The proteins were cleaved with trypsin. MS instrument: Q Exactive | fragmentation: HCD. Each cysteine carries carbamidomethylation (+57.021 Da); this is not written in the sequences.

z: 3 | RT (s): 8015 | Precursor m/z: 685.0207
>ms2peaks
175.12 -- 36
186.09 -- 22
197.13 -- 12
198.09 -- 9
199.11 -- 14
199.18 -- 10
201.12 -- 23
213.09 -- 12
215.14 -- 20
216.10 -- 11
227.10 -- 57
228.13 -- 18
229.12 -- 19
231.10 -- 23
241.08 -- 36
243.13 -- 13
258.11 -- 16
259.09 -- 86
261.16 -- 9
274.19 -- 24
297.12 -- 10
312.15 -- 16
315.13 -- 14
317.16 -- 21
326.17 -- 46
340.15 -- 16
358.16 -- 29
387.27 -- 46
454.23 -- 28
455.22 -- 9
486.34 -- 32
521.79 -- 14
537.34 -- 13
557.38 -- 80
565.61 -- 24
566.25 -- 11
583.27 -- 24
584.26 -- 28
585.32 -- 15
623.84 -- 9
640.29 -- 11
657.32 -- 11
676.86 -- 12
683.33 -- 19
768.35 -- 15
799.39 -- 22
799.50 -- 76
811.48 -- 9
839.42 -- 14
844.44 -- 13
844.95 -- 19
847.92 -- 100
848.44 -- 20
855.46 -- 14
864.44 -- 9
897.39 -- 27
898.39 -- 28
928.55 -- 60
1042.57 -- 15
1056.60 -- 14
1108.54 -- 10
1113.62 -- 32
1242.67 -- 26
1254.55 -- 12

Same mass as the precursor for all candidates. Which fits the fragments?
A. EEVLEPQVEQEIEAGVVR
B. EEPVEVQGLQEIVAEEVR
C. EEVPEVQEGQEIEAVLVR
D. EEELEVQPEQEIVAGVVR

C - EEVPEVQEGQEIEAVLVR. Compare the matched b and y ions: 5 for A, 6 for B, 16 for C and 3 for D.

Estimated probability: 99%
Peak identities: {"175.12": "y1", "274.19": "y2", "387.27": "y3", "486.34": "y4", "557.38": "y5", "799.50": "y7", "928.55": "y8", "1056.60": "y9", "1113.62": "y10", "1242.67": "y11", "848.44": "y15^2+", "259.09": "b2", "358.16": "b3", "584.26": "b5", "683.33": "b6", "1254.55": "b11", "676.86": "y12-18^2+", "241.08": "b2-18", "340.15": "b3-18", "566.25": "b5-18", "231.10": "a2", "186.09": "int GQ", "197.13": "int VP", "199.11": "int PE-28", "201.12": "int EV-28", "215.14": "int EI-28", "227.10": "int PE", "228.13": "int VQ", "229.12": "int EV", "243.13": "int EI", "258.11": "int QE", "297.12": "int QEG-18", "315.13": "int QEG", "326.17": "int EVP", "454.23": "int PEVQ", "583.27": "int PEVQE", "640.29": "int PEVQEG"}